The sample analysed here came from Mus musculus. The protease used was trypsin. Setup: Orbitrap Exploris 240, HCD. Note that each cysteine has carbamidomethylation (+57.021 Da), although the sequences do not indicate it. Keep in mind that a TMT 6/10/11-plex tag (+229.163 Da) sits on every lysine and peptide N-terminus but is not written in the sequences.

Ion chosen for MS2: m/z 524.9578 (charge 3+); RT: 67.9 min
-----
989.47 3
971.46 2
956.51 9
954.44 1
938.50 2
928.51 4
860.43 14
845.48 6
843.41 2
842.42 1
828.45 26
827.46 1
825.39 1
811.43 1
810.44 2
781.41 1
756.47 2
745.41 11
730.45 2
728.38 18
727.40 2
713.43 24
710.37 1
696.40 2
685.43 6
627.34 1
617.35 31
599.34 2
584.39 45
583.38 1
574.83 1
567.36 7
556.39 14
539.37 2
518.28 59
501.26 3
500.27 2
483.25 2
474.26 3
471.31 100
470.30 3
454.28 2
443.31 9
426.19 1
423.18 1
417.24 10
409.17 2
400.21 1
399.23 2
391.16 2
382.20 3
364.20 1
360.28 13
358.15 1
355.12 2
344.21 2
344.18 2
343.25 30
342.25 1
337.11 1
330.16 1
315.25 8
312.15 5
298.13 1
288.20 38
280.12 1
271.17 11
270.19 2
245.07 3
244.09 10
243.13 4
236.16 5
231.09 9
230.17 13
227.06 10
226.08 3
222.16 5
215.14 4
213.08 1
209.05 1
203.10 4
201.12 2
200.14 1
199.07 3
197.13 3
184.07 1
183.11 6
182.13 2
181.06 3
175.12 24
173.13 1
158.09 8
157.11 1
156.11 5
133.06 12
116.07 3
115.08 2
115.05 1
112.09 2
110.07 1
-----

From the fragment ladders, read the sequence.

With a charge of 3+, the precursor at m/z 524.9578 amounts to 1571.852 Da as a neutral molecule.

In the y series, reading runs from the C-terminus and begins at water plus a proton (19.018):
y1 175.12: +156.10 = R
y2 288.20: +113.08 = L/I
y3 417.24: +129.04 = E
y4 518.28: +101.04 = T
y5 617.35: +99.07 = V
y6 745.41: +128.06 = Q
y7 860.43: +115.02 = D
y8 989.47: +129.04 = E
Gap between the last y ion and the whole peptide (MH+): 583.39 = a gap of unknown composition

b fragments, read from the N-terminus, starting with one proton (1.007):
b1 343.25: +342.24 = L/I with the terminal +229.16
b2 471.31: +128.06 = Q
b3 584.39: +113.08 = L/I
b4 713.43: +129.04 = E
b5 828.45: +115.02 = D
b6 956.51: +128.06 = Q

The peptide that matches is LQLEDQVTELR, with a calculated mass of 1571.872 Da. Caveat: nothing in these steps tells L from I.

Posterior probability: 99%
Ions assigned: 175.12: y1, 288.20: y2, 417.24: y3, 518.28: y4, 617.35: y5, 745.41: y6, 860.43: y7, 989.47: y8, 343.25: b1, 471.31: b2, 584.39: b3, 713.43: b4, 828.45: b5, 956.51: b6, 157.11: y1-H2O, 158.09: y1-NH3, 270.19: y2-H2O, 271.17: y2-NH3, 399.23: y3-H2O, 400.21: y3-NH3, 500.27: y4-H2O, 501.26: y4-NH3, 599.34: y5-H2O, 727.40: y6-H2O, 728.38: y6-NH3, 364.20: y6-H2O 2+, 842.42: y7-H2O, 843.41: y7-NH3, 971.46: y8-H2O, 454.28: b2-NH3, 567.36: b3-NH3, 696.40: b4-NH3, 810.44: b5-H2O, 811.43: b5-NH3, 938.50: b6-H2O, 315.25: a1, 443.31: a2, 556.39: a3, 685.43: a4, 928.51: a6, 173.13: internal VT-CO, 183.11: internal VT-H2O, 201.12: internal VT, 203.10: internal TE-CO, 213.08: internal TE-H2O, 215.14: internal LE-CO, 227.06: internal ED-H2O, 231.09: internal TE, 243.13: internal LE, 244.09: internal DQ, 245.07: internal ED, 312.15: internal VTE-H2O, 330.16: internal VTE, 344.18: internal TEL, 358.15: internal LED, 112.09: imm(R-NH3), 230.17: intact tag